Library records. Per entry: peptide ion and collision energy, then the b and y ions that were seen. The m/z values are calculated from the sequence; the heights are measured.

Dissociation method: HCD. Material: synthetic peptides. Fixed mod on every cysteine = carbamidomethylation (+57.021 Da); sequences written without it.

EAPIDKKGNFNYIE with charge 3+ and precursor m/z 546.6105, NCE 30
<pre>
[148.060,100.0] (y1),
[201.087,11.8] (b2),
[261.145,13.3] (y2),
[298.140,2.8] (b3),
[411.224,1.1] (b4),
[424.208,0.5] (y3),
[477.256,1.2] (b9++),
[526.251,0.5] (b5),
[550.790,1.1] (b10++),
[556.790,0.3] (y9++),
[607.812,7.5] (b11++),
[614.304,0.8] (y10++),
[670.846,0.5] (y11++),
[689.344,10.6] (b12++),
[719.372,7.8] (y12++),
[745.886,2.1] (b13++),
[1227.600,0.4] (y10)
</pre>

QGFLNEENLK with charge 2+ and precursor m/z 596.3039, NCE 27
<pre>
[147.113,21.1] (y1),
[186.087,15.0] (b2),
[260.197,12.3] (y2),
[333.156,27.2] (b3),
[373.688,1.8] (y6++),
[374.240,14.3] (y3),
[430.230,11.4] (y7++),
[446.240,3.1] (b4),
[503.282,21.5] (y4),
[503.764,7.3] (y8++),
[632.325,43.8] (y5),
[746.368,100.0] (y6),
[818.368,1.1] (b7),
[859.452,45.4] (y7),
[932.411,1.6] (b8),
[1006.520,23.7] (y8),
[1045.495,1.5] (b9),
[1063.542,16.8] (y9)
</pre>

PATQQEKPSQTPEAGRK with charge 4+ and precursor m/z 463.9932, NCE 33
<pre>
[169.097,15.2] (b2),
[216.140,6.2] (y4++),
[270.145,9.2] (b3),
[329.188,56.1] (y6++),
[357.524,4.2] (y10+++),
[360.235,11.3] (y3),
[379.711,4.9] (y7++),
[398.203,10.5] (b4),
[431.272,44.1] (y4),
[484.246,16.0] (b9++),
[526.262,10.7] (b5),
[535.783,7.8] (y10++),
[548.275,10.0] (b10++),
[560.315,35.1] (y5),
[598.799,4.7] (b11++),
[655.305,17.1] (b6),
[657.368,100.0] (y6),
[728.381,4.6] (y13++),
[758.416,5.0] (y7)
</pre>

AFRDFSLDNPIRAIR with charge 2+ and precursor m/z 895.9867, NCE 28
<pre>
[175.119,14.1] (y1),
[359.240,5.4] (y3),
[375.214,16.7] (b3),
[420.264,4.4] (y7++),
[490.241,31.8] (b4),
[651.370,7.9] (y11++),
[708.883,12.0] (y12++),
[725.478,7.8] (y6),
[808.931,18.8] (b14++),
[839.521,92.1] (y7),
[952.452,100.0] (b8),
[1066.495,11.2] (b9),
[1301.732,18.1] (y11)
</pre>

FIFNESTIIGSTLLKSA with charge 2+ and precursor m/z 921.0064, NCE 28
<pre>
[177.087,4.5] (y2),
[261.160,100.0] (b2),
[305.182,72.2] (y3),
[408.228,15.6] (b3),
[418.266,24.5] (y4),
[522.271,10.7] (b4),
[531.350,11.3] (y5),
[632.398,10.4] (y6),
[651.314,26.6] (b5),
[660.374,2.4] (y13++),
[717.396,2.2] (y14++),
[719.430,14.2] (y7),
[738.346,4.4] (b6),
[776.451,78.3] (y8),
[790.930,2.6] (y15++),
[839.393,6.1] (b7),
[889.535,65.4] (y9),
[952.477,10.6] (b8),
[1002.619,25.4] (y10),
[1065.562,5.7] (b9),
[1103.667,23.7] (y11),
[1122.583,2.6] (b10),
[1190.699,47.0] (y12),
[1209.615,1.6] (b11),
[1319.742,21.7] (y13),
[1433.785,29.0] (y14),
[1580.853,33.0] (y15)
</pre>

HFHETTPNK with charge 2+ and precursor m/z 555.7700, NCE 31
<pre>
[147.113,21.7] (y1),
[261.156,14.1] (y2),
[285.135,100.0] (b2),
[358.208,68.6] (y3),
[377.169,5.0] (b6++),
[413.706,14.2] (y7++),
[422.194,7.0] (b3),
[459.256,6.6] (y4),
[487.241,26.0] (y8++),
[551.236,10.7] (b4),
[560.304,17.1] (y5),
[652.284,8.1] (b5),
[689.346,20.3] (y6),
[753.331,22.7] (b6),
[826.405,93.7] (y7),
[964.427,12.1] (b8),
[973.474,33.9] (y8)
</pre>

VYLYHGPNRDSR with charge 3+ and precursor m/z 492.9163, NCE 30
<pre>
[175.119,5.0] (y1),
[262.151,45.4] (y2),
[263.139,22.5] (b2),
[372.691,0.9] (y6++),
[376.223,3.2] (b3),
[401.202,16.2] (y7++),
[469.731,28.6] (y8++),
[551.263,51.0] (y9++),
[607.805,100.0] (y10++),
[608.299,62.5] (b10++),
[689.337,56.3] (y11++),
[744.375,1.1] (y6),
[801.396,1.3] (y7)
</pre>

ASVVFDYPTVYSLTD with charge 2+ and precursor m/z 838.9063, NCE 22
<pre>
[134.045,2.7] (y1),
[235.092,100.0] (y2),
[258.145,23.1] (b3),
[348.177,10.6] (y3),
[357.213,44.0] (b4),
[435.209,13.9] (y4),
[504.282,13.6] (b5),
[598.272,35.8] (y5),
[619.309,26.6] (b6),
[782.372,40.2] (b7),
[798.388,3.2] (y7),
[879.425,3.5] (b8),
[895.441,96.0] (y8),
[980.472,4.4] (b9),
[1058.504,23.1] (y9),
[1079.541,22.6] (b10),
[1173.531,8.3] (y10),
[1242.604,12.8] (b11),
[1320.599,11.5] (y11),
[1329.636,9.5] (b12),
[1442.720,3.5] (b13)
</pre>

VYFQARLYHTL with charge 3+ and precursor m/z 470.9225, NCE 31
<pre>
[132.102,24.0] (y1),
[233.150,80.5] (y2),
[263.139,32.0] (b2),
[370.208,32.5] (y3),
[501.280,20.4] (y8++),
[533.272,4.8] (y4),
[574.814,100.0] (y9++),
[656.346,56.9] (y10++),
[802.457,7.7] (y6),
[873.494,43.3] (y7),
[1001.553,37.6] (y8),
[1041.552,4.8] (b8),
[1148.621,7.2] (y9)
</pre>

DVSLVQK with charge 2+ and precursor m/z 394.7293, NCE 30
<pre>
[147.113,40.7] (y1),
[215.103,30.5] (b2),
[244.166,5.2] (y4++),
[275.171,23.8] (y2),
[374.240,33.1] (y3),
[487.324,9.6] (y4),
[574.356,100.0] (y5)
</pre>

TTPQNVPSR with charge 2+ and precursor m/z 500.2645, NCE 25
<pre>
[203.103,8.9] (b2),
[350.690,0.5] (y6++),
[359.204,4.2] (y3),
[399.217,100.0] (y7++),
[449.741,2.1] (y8++),
[458.272,1.0] (y4),
[572.315,3.7] (y5),
[641.325,0.4] (b6),
[700.374,2.0] (y6),
[797.426,19.2] (y7)
</pre>

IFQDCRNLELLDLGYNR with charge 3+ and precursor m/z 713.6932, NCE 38
<pre>
[175.119,26.1] (y1),
[261.160,11.1] (b2),
[289.162,6.0] (y2),
[389.218,2.3] (b3),
[452.225,6.9] (y3),
[467.714,4.5] (b7++),
[504.245,0.7] (b4),
[509.247,46.7] (y4),
[524.256,1.5] (b8++),
[588.777,1.2] (b9++),
[622.331,100.0] (y5),
[645.319,5.3] (b10++),
[737.358,50.2] (y6),
[759.375,5.0] (b12++),
[818.417,26.9] (y13++),
[820.377,2.5] (b6),
[850.442,24.0] (y7),
[875.931,7.3] (y14++),
[934.420,11.8] (b7),
[939.960,10.8] (y15++),
[963.526,19.4] (y8),
[1013.494,8.4] (y16++),
[1047.504,3.7] (b8),
[1092.568,8.0] (y9),
[1176.547,20.5] (b9),
[1205.652,2.8] (y10),
[1289.631,3.1] (b10),
[1319.695,4.4] (y11),
[1517.742,1.1] (b12)
</pre>

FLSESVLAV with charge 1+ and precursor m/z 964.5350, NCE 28
<pre>
[189.123,7.0] (y2),
[261.160,56.6] (b2),
[302.207,12.1] (y3),
[348.192,35.0] (b3),
[477.234,45.2] (b4),
[564.266,45.8] (b5),
[663.335,100.0] (b6),
[704.383,3.1] (y7),
[776.419,44.9] (b7),
[847.456,27.0] (b8)
</pre>